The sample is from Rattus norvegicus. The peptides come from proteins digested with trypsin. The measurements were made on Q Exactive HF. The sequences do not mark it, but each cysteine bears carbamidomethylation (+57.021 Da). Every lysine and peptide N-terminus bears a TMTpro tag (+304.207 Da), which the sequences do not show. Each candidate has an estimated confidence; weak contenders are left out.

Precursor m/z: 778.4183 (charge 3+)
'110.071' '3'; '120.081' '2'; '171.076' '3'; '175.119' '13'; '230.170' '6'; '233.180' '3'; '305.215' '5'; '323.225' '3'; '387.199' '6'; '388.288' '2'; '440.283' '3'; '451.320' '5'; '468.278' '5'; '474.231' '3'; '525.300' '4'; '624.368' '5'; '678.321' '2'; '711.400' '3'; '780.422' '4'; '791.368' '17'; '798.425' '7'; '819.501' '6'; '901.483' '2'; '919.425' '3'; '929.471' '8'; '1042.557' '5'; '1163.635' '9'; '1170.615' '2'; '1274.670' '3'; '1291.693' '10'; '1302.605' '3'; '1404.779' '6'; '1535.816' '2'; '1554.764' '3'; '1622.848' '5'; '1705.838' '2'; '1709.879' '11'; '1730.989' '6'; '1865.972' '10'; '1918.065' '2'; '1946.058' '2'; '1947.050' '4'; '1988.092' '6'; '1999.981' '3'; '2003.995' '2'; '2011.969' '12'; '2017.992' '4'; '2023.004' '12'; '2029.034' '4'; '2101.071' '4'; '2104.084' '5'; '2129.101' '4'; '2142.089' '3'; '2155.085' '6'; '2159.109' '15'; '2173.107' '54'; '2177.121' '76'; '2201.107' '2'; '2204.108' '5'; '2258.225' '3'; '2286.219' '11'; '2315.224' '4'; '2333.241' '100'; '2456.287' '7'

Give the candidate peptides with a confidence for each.
YGVSSMIQSQEKPDR
Est. probability: 0.99

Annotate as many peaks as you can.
{"2333.241": "parent+", "175.119": "y1+", "1709.879": "y12+", "1865.972": "y14+", "1291.693": "y8+", "1163.635": "y7+", "929.471": "b6+", "798.425": "b5+", "819.501": "y4+", "387.199": "y3+", "1404.779": "y9+", "1042.557": "b7+", "468.278": "b1+", "1622.848": "y11+", "624.368": "b3+", "305.215": "cleaved tag", "525.300": "b2+", "780.422": "b5-H2O+", "1947.050": "b12+", "1274.670": "y8-NH3+", "711.400": "b4+", "440.283": "a1+", "2142.089": "b14-NH3+", "1170.615": "b8+", "1535.816": "y10+", "901.483": "a6+"}

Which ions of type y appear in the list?
y1, y3, y4, y7, y8, y9, y10, y11, y12 and y14.

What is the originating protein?
Aspartate--tRNA ligase, cytoplasmic (Dars1, P15178), residues 29 to 43.

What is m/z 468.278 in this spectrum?
The ion b1+ accounts for m/z 468.278: the first residue (Y), charge 1+.